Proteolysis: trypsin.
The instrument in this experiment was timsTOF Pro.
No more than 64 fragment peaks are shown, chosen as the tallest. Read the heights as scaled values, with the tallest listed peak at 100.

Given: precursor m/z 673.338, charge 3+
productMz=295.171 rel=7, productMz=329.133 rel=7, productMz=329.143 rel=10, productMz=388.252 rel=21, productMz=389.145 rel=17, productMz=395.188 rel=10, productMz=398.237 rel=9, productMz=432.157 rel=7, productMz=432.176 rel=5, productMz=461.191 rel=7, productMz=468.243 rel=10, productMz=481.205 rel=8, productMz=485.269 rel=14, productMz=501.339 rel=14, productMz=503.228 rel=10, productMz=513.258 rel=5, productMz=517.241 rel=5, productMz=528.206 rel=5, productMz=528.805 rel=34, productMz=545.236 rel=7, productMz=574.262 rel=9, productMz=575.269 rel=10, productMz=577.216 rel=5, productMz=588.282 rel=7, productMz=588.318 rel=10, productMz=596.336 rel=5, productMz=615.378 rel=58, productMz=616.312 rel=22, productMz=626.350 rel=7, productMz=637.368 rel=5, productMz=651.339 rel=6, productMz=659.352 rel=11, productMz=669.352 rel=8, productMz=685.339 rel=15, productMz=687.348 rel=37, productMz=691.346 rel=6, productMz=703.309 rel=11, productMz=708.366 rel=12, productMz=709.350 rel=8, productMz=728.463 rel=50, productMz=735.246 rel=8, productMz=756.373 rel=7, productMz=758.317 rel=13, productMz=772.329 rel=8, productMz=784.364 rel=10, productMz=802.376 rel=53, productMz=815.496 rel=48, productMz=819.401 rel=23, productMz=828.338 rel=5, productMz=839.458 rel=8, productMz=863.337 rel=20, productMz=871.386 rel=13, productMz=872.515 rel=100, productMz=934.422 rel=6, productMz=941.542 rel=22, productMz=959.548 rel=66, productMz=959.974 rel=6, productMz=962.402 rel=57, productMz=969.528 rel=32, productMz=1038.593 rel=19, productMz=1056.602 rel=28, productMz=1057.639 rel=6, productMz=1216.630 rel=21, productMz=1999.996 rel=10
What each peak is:
| m/z | ion |
|---|---|
| 388.252 | y4 |
| 501.339 | y5 +L |
| 615.378 | y6 +N |
| 728.463 | y7 +I |
| 815.496 | y8 +S |
| 872.515 | y9 +G |
| 959.548 | y10 +S |
| 1056.602 | y11 +P |
| 528.805 | y11++ |
| 1216.630 | y12 +C[+57.0215] |
| 959.974 | y18++ |
| 503.228 | b4 |
| 616.312 | b5 +I |
| 687.348 | b6 +A |
| 802.376 | b7 +D |
| 962.402 | b8 +C[+57.0215] |
| 941.542 | y10-H2O |
| 1038.593 | y11-H2O |
| 784.364 | b7-H2O |
| 588.318 | a5 |
| 659.352 | a6 |
| 329.143 | internal-PSGS |
| 389.145 | internal-DC[+57.0215]I |
| 398.237 | internal-INLG |
| 517.241 | internal-KDC[+57.0215]I |
Proposed peptide: VKDC[+57.0215]IADC[+57.0215]PSGSINLGIAK
Assignment confidence: 99%
Elemental formula: C84H144N24O29S2
Cleavages seen: 13 of 18
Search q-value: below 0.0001
Residues the ladder does not order: K2-C4, G16-K19